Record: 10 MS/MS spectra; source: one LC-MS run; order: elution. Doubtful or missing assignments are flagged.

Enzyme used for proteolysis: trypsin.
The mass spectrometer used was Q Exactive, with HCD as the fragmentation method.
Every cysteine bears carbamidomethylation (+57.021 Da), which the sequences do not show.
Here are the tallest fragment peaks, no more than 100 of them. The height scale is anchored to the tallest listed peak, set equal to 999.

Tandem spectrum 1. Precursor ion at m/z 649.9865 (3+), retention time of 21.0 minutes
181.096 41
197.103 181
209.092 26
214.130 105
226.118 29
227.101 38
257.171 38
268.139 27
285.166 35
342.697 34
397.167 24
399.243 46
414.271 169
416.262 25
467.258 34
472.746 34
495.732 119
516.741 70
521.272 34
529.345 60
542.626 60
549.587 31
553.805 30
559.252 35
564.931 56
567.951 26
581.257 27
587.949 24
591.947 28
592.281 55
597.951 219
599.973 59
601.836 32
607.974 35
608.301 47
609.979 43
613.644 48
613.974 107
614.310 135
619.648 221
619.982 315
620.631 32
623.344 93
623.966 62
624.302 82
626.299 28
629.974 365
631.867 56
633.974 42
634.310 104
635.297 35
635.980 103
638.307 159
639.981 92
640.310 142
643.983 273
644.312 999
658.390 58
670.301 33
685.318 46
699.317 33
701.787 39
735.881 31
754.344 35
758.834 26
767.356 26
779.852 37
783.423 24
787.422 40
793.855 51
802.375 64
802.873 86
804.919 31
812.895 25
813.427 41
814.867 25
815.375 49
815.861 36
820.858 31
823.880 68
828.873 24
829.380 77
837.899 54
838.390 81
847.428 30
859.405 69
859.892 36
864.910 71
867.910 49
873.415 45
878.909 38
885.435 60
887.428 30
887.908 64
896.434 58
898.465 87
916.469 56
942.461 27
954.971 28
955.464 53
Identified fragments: none made
Interpretation: none found

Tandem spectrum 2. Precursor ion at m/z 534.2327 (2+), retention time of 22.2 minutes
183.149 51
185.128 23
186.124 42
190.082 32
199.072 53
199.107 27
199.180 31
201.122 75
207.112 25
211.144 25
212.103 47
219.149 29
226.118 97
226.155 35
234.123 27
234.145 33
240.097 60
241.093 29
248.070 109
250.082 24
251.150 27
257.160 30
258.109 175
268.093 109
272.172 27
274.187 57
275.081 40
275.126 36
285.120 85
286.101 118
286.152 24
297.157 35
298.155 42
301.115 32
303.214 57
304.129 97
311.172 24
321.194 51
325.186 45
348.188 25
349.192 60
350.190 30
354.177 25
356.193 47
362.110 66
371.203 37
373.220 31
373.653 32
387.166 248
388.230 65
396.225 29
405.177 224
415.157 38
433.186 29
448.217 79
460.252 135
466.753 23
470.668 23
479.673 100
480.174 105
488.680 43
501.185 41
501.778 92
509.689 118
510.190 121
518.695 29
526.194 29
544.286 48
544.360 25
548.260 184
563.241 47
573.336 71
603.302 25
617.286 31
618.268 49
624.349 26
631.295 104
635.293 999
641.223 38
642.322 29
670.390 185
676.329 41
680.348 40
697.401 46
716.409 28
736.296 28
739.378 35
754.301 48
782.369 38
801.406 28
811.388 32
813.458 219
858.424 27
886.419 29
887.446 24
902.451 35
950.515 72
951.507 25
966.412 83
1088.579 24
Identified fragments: 274.187 [y2 +VR] | 388.230 [y3 +N] | 548.260 [y4 +C] | 635.293 [y5 +S] | 782.369 [y6 +F] | 966.412 [y8 +D[Dehydrated]S] | 199.072 [b2 +TD[Dehydrated]] | 286.101 [b3 +S] | 257.160 [y2-17] | 371.203 [y3-17] | 617.286 [y5-18] | 618.268 [y5-17] | 268.093 [b3-18] | 415.157 [b4-18] | 258.109 [a3] | 362.110 [internal SCN]
Interpretation: TD[Dehydrated]SFSCNVR
Estimated confidence: 70%
Other candidates: T[Dehydrated]DSFSCNVR (prob. 10%); TDS[Dehydrated]FSCNVR (prob. 5%)
Same sequence; the site is what is uncertain.

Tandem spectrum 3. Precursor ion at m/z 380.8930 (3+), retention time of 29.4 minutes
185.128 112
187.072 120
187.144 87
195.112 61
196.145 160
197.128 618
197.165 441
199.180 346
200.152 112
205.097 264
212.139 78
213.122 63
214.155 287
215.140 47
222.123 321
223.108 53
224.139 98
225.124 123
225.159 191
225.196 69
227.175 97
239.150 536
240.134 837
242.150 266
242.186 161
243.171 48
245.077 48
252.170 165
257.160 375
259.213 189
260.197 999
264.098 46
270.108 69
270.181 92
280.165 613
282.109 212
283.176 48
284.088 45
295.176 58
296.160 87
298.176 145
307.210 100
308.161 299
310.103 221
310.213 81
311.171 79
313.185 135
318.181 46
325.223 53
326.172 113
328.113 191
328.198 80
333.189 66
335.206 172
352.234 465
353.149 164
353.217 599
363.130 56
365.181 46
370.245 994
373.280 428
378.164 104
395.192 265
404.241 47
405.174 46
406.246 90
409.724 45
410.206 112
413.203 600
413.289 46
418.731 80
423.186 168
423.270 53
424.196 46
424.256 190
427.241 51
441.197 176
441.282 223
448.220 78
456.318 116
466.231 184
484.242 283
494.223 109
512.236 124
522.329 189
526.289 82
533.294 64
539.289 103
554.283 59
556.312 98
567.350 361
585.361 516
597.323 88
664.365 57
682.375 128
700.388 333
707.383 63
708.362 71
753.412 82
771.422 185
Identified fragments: 260.197 [y2 +LK] | 373.280 [y3 +L] | 187.144 [y3^2] | 456.318 [y4 +T[Dehydrated]] | 585.361 [y5 +E] | 700.388 [y6 +D] | 771.422 [y7 +A] | 257.160 [b2 +KQ] | 370.245 [b3 +L] | 441.282 [b4 +A] | 556.312 [b5 +D] | 242.186 [y2-18] | 243.171 [y2-17] | 567.350 [y5-18] | 682.375 [y6-18] | 753.412 [y7-18] | 239.150 [b2-18] | 240.134 [b2-17] | 352.234 [b3-18] | 353.217 [b3-17] | 423.270 [b4-18] | 424.256 [b4-17] | 212.139 [b4-18^2] | 413.289 [a4] | 185.128 [internal LA] | 187.072 [internal AD] | 197.128 [internal T[Dehydrated]L] | 199.180 [internal LL-28] | 214.155 [internal QL-28] | 227.175 [internal LL] | 242.150 [internal QL] | 245.077 [internal DE] | 308.161 [internal ET[Dehydrated]L-18] | 310.103 [internal DET[Dehydrated]-18] | 310.213 [internal T[Dehydrated]LL] | 313.185 [internal QLA] | 326.172 [internal ET[Dehydrated]L] | 328.113 [internal DET[Dehydrated]] | 441.197 [internal DET[Dehydrated]L]
Interpretation: KQLADET[Dehydrated]LLK
Estimated confidence: 75%
Other candidates: KQLADE[Dehydrated]TLLK (prob. 15%)
Same sequence; the site is what is uncertain.
Source protein: Lamin-B1 (LMNB1, P20700)
Taxon: Homo sapiens

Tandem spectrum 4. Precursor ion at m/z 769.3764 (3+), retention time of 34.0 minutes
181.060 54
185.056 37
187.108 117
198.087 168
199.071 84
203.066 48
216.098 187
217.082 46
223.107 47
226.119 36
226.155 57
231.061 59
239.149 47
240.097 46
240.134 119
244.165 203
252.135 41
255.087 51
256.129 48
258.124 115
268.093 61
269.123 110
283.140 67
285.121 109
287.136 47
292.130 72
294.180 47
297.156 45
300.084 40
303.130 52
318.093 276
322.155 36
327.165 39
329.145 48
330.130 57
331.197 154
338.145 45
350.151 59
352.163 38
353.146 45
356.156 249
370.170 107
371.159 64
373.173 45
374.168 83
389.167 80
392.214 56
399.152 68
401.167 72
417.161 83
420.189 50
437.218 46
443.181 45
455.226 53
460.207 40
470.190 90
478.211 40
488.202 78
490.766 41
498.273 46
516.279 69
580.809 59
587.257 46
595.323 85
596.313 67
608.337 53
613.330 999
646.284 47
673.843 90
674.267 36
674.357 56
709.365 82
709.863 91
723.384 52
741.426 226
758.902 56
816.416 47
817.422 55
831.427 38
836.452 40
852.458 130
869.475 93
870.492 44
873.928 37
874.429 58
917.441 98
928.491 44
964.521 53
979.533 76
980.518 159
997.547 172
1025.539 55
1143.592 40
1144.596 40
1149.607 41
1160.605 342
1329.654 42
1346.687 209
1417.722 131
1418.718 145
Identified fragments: 244.165 [y2 +PK] | 331.197 [y3 +S] | 516.279 [y5 +GQ] | 613.330 [y6 +P] | 741.426 [y7 +K] | 869.475 [y8 +Q] | 997.547 [y9 +Q] | 1160.605 [y10 +Y] | 580.809 [y10^2] | 1346.687 [y11 +W] | 673.843 [y11^2] | 1417.722 [y12 +A] | 709.365 [y12^2] | 758.902 [y13^2 +V] | 816.416 [y14^2 +D] | 873.928 [y15^2 +N[Deamidated]] | 917.441 [y16^2 +S] | 287.136 [b3 +ASQ] | 374.168 [b4 +S] | 226.155 [y2-18] | 498.273 [y5-18] | 595.323 [y6-18] | 596.313 [y6-17] | 852.458 [y8-17] | 979.533 [y9-18] | 980.518 [y9-17] | 490.766 [y9-17^2] | 1143.592 [y10-17] | 1329.654 [y11-17] | 269.123 [b3-18] | 356.156 [b4-18] | 455.226 [b5-18] | 185.056 [internal SN[Deamidated]-18] | 187.108 [internal SV] | 198.087 [internal SQ-18] | 203.066 [internal SN[Deamidated]] | 216.098 [internal SQ] | 231.061 [internal N[Deamidated]D] | 258.124 [internal AW] | 283.140 [internal PGQ] | 285.121 [internal SQS-18] | 292.130 [internal YQ] | 300.084 [internal SN[Deamidated]D-18] | 303.130 [internal SQS] | 318.093 [internal SN[Deamidated]D] | 322.155 [internal WY-28] | 330.130 [internal N[Deamidated]DV] | 350.151 [internal WY] | 370.170 [internal PGQS] | 389.167 [internal SVSN[Deamidated]] | 401.167 [internal N[Deamidated]DVA] | 417.161 [internal VSN[Deamidated]D] | 420.189 [internal YQQ] | 478.211 [internal WYQ] | 709.863 [y12^2+i] | 874.429 [y15^2+i] | 1144.596 [y10-17+i] | 1418.718 [y12+i]
Interpretation: ASQSVSN[Deamidated]DVAWYQQKPGQSPK
Estimated confidence: 98%
PTMs: deamidation on N7

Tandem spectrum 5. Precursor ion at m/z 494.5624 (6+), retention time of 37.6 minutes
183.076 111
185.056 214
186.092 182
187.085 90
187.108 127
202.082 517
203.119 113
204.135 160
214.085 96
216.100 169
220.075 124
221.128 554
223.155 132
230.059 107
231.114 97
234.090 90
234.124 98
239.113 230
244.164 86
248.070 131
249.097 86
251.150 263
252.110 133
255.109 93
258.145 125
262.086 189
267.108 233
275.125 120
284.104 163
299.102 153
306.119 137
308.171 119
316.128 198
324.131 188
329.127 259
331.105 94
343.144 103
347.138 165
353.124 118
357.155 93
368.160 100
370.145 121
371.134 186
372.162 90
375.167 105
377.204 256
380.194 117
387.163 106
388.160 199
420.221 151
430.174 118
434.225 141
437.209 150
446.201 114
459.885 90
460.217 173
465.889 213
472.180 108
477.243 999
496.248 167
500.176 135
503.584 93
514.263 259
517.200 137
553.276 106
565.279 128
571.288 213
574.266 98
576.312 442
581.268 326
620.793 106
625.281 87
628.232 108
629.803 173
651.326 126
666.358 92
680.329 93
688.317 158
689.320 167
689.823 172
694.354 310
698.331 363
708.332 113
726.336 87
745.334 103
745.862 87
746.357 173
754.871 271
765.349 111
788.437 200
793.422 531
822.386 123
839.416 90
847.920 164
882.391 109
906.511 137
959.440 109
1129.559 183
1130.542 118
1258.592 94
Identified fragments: none made
Interpretation: no peptide assigned

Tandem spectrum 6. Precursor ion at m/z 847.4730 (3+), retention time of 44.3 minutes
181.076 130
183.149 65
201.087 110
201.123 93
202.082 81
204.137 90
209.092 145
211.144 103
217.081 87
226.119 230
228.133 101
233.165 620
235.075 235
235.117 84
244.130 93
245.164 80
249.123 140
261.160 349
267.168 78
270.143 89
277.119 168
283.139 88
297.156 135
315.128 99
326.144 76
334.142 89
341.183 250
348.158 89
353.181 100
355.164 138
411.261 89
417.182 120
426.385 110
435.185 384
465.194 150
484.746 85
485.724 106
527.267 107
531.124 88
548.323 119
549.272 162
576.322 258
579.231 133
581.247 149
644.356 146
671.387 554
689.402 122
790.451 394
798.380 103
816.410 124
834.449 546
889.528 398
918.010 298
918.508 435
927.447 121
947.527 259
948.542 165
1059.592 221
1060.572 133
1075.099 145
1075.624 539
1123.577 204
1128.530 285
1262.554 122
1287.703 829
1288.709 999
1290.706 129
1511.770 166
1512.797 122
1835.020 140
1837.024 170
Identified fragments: 671.387 [y6] | 834.449 [y7 +Y] | 947.527 [y8 +I] | 1075.624 [y9 +K] | 1287.703 [y11 +PD] | 644.356 [y11^2] | 1835.020 [y16] | 918.010 [y16^2] | 261.160 [b2 +IF] | 233.165 [a2] | 283.139 [internal PGQ] | 315.128 [internal EAN] | 341.183 [internal PDK] | 348.158 [internal FEA] | 411.261 [internal PLLS] | 918.508 [y16^2+i] | 1288.709 [y11+i]
Interpretation: IFEANKPLLSHPDKIYPGQTLR isolated at M+3
Estimated confidence: 75%
Other candidates: IFEAN[Deamidated]KPLLSHPDKIYPGQTLR isolated at M+2 (prob. 15%)
Either deamidation, or the instrument picked a heavier isotope.

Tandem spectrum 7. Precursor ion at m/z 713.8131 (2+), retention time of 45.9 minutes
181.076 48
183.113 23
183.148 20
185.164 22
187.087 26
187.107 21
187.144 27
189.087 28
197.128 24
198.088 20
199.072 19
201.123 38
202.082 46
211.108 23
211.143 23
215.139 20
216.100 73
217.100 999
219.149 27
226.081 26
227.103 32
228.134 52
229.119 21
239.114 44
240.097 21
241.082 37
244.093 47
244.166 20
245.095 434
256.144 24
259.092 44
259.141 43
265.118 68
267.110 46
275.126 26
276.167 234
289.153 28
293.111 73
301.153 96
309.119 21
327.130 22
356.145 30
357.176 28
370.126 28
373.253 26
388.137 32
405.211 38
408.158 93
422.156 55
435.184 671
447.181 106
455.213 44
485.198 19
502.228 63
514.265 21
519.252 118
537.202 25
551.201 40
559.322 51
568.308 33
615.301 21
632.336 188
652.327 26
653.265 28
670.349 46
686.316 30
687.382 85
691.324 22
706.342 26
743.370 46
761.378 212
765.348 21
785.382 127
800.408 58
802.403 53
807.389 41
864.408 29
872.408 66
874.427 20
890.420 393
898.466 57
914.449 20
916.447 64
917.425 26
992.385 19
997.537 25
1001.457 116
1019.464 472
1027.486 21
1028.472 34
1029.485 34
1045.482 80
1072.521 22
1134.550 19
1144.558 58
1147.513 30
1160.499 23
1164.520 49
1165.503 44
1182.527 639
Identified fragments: 276.167 [y2 +TR] | 405.211 [y3 +E] | 519.252 [y4 +N] | 632.336 [y5 +I] | 761.378 [y6 +E] | 890.420 [y7 +E] | 1019.464 [y8 +E] | 1182.527 [y9 +Y] | 245.095 [b2 +[Delta:H(2)C(2)]-SM] | 408.158 [b3 +Y] | 537.202 [b4 +E] | 259.141 [y2-17] | 502.228 [y4-17] | 743.370 [y6-18] | 872.408 [y7-18] | 1001.457 [y8-18] | 1164.520 [y9-18] | 1165.503 [y9-17] | 217.100 [a2] | 216.100 [internal NE-28] | 226.081 [internal NE-18] | 228.134 [internal IN] | 241.082 [internal EE-18] | 244.093 [internal NE] | 259.092 [internal EE] | 265.118 [internal YE-28] | 293.111 [internal YE] | 357.176 [internal EIN] | 370.126 [internal EEE-18] | 388.137 [internal EEE] | 422.156 [internal YEE] | 551.201 [internal YEEE]
Interpretation: [Delta:H(2)C(2)]-SMYEEEINETR
Estimated confidence: 75%
Other candidates: none of these (prob. 25%)

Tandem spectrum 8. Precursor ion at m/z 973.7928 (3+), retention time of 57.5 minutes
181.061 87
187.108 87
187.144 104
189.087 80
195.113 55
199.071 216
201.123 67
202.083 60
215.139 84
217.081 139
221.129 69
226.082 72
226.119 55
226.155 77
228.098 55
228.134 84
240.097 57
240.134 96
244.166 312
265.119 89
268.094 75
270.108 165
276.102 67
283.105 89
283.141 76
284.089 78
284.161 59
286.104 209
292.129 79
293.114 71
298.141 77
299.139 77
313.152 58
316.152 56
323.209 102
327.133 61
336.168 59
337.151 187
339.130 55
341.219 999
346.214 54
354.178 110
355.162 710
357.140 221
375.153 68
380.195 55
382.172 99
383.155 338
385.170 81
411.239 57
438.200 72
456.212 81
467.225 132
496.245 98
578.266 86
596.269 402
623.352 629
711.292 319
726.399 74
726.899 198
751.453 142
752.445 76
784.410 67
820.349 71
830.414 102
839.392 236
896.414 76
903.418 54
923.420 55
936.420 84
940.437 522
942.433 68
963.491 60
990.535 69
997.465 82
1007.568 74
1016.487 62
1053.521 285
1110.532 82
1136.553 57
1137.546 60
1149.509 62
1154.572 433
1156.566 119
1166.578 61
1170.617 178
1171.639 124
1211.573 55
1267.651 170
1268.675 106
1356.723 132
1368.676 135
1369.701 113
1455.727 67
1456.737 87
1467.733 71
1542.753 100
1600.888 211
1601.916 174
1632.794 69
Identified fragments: 244.166 [y2 +PK] | 341.219 [y3 +P] | 623.352 [y6 +PGQ] | 751.453 [y7 +K] | 1007.568 [y9 +QQ] | 1170.617 [y10 +Y] | 1356.723 [y11 +W] | 1632.794 [y13 +M[Oxidation]Q[Deamidated]] | 375.153 [b4] | 226.155 [y2-18] | 323.209 [y3-18] | 990.535 [y9-17] | 270.108 [b3-18] | 357.140 [b4-18] | 456.212 [b5-18] | 283.141 [internal PGQ] | 298.141 [internal ESV-18] | 316.152 [internal ESV] | 380.195 [internal PGQP] | 411.239 [internal QKPG]
Interpretation: ASESVEYYGTSLM[Oxidation]Q[Deamidated]WYQQKPGQPPK
Estimated confidence: 55%
Other candidates: ASESVEYYGTSLM[Oxidation]QWYQQKPGQPPK isolated at M+1 (prob. 35%)
Either deamidation, or the instrument picked a heavier isotope.

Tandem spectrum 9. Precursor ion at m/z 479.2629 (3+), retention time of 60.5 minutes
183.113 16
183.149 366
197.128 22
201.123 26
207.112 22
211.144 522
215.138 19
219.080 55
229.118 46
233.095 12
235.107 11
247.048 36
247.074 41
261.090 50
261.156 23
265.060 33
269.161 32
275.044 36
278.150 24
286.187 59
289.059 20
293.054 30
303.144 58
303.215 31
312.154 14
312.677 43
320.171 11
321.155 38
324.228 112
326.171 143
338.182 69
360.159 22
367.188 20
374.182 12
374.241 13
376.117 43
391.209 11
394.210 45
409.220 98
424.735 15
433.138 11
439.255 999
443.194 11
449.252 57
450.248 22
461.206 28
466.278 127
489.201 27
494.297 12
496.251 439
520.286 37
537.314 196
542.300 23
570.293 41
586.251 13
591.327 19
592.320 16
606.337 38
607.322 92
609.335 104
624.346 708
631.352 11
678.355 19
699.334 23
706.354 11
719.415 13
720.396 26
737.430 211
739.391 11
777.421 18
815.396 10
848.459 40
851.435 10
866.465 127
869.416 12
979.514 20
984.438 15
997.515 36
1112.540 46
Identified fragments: 303.215 [y2 +RK] | 466.278 [y3 +Y] | 537.314 [y4 +A] | 269.161 [y4^2] | 624.346 [y5 +S] | 312.677 [y5^2] | 737.430 [y6 +I] | 866.465 [y7 +E] | 997.515 [y8 +M] | 1112.540 [y9 +D] | 211.144 [b2 +[Delta:H(2)C(2)]-LA] | 324.228 [b3 +L] | 439.255 [b4 +D] | 570.293 [b5 +M] | 699.334 [b6 +E] | 286.187 [y2-17] | 449.252 [y3-17] | 520.286 [y4-17] | 606.337 [y5-18] | 607.322 [y5-17] | 719.415 [y6-18] | 848.459 [y7-18] | 424.735 [y7-18^2] | 183.149 [a2] | 542.300 [a5] | 183.113 [internal IS-18] | 201.123 [internal IS] | 207.112 [internal AY-28] | 219.080 [internal DM-28] | 229.118 [internal LD] | 233.095 [internal ME-28] | 235.107 [internal AY] | 247.074 [internal DM] | 261.090 [internal ME] | 320.171 [internal YR] | 360.159 [internal LDM] | 376.117 [internal DME] | 391.209 [internal AYR] | 461.206 [internal MEIS] | 489.201 [internal LDME]
Interpretation: [Delta:H(2)C(2)]-LALDMEISAYRK
Estimated confidence: 90%
PTMs: an acetaldehyde adduct on the N-terminus
Source protein: Lamin-B1 (LMNB1, P20700)
Taxon: Homo sapiens

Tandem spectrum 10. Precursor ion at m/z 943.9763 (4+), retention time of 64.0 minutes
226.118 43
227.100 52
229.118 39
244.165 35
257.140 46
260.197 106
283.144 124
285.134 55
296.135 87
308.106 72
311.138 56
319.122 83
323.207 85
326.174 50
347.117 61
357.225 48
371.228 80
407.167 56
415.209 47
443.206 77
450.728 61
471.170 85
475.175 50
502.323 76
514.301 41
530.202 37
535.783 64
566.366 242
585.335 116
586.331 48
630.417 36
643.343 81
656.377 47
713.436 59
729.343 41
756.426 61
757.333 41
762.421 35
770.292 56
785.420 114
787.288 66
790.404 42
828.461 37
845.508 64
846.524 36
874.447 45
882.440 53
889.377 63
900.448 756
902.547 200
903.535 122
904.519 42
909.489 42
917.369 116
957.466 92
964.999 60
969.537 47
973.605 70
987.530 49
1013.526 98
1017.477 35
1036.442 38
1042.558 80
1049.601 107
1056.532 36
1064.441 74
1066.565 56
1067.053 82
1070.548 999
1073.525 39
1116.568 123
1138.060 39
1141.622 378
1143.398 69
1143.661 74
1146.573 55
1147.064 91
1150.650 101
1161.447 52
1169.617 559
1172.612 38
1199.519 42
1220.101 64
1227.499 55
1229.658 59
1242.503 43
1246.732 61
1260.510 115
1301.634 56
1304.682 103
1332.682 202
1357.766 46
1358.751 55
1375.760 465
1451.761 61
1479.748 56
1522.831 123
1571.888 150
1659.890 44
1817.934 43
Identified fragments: 260.197 [y2 +IK] | 502.323 [y4 +LE] | 630.417 [y5 +K] | 845.508 [y8 +GGT] | 1049.601 [y10 +FG] | 1150.650 [y11 +T] | 357.225 [b3 +ISR] | 371.228 [y3-18]
Interpretation: ISRMEAEDLGIYFCSQTTHVPWTFGGGTKLEIK isolated at M+1
Estimated confidence: 65%
Other candidates: none of these (prob. 35%)